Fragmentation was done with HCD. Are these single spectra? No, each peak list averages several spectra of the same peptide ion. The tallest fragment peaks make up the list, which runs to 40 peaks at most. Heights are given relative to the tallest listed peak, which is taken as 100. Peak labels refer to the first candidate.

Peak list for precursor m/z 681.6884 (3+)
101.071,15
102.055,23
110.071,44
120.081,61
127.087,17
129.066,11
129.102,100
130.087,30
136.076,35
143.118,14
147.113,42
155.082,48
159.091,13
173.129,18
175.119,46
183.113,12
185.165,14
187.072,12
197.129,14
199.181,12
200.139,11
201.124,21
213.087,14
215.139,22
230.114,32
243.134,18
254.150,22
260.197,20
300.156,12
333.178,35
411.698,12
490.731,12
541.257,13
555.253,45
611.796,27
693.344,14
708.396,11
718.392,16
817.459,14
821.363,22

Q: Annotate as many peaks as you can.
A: y1 (147.113), y2 (260.197), y6 (708.396), b2 (187.072), b6 (693.344), b7++ (411.698), b9++ (490.731), b10++ (555.253), b11++ (611.796), y1-H2O (129.102), y1-NH3 (130.087), internal-GEL (300.156), imm(E) (102.055), imm(H) (110.071), imm(F) (120.081)

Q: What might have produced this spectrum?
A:
  GEVRNHETGELLATFELK, 0.99

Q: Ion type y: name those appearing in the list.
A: y1, y2 and y6.

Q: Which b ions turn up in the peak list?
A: b2, b6, b7, b9, b10 and b11.

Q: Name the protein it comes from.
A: Aconitate hydratase B (acnB, P36683), residues 314 to 331.